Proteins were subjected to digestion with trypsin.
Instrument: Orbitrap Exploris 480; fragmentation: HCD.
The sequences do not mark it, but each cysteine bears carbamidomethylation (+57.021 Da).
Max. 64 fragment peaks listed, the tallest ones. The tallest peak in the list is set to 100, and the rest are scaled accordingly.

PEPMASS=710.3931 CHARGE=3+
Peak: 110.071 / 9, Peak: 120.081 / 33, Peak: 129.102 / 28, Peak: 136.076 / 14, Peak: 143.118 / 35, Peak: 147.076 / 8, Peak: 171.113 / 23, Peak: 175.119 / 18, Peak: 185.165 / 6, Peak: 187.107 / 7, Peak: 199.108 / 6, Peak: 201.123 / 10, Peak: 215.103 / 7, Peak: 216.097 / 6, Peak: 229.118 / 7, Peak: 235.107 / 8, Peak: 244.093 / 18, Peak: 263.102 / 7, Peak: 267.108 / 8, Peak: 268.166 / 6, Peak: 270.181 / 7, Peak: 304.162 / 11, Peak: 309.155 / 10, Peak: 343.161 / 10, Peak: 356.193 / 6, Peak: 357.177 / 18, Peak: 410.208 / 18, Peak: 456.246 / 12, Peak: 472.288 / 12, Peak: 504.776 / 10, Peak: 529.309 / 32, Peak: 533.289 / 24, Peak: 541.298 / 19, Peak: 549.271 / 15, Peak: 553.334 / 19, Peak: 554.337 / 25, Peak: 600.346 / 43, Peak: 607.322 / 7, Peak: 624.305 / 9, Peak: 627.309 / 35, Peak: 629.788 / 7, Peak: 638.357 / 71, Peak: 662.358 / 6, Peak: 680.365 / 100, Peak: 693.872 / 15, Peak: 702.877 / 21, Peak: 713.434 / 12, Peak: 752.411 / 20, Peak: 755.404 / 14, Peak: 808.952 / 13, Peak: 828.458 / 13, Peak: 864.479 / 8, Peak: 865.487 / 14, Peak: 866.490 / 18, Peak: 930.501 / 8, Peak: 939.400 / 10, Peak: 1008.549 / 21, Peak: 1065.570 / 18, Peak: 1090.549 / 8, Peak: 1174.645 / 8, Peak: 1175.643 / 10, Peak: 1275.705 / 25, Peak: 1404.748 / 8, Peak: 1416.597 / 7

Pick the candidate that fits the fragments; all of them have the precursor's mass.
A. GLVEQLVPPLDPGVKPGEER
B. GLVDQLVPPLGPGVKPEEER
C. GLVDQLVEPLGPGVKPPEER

C fits best.

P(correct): 0.99
Annotated peaks: 175.119 -> y1 | 304.162 -> y2 | 627.309 -> y5 | 755.404 -> y6 | 456.246 -> y8(2+) | 1008.549 -> y9 | 504.776 -> y9(2+) | 1065.570 -> y10 | 533.289 -> y10(2+) | 638.357 -> y12(2+) | 1404.748 -> y13 | 702.877 -> y13(2+) | 752.411 -> y14(2+) | 808.952 -> y15(2+) | 930.501 -> y17(2+) | 171.113 -> b2 | 270.181 -> b3 | 1275.705 -> b13 | 693.872 -> y13-18(2+) | 143.118 -> a2 | 268.166 -> internal-PLG | 343.161 -> internal-VDQ | 357.177 -> internal-DQL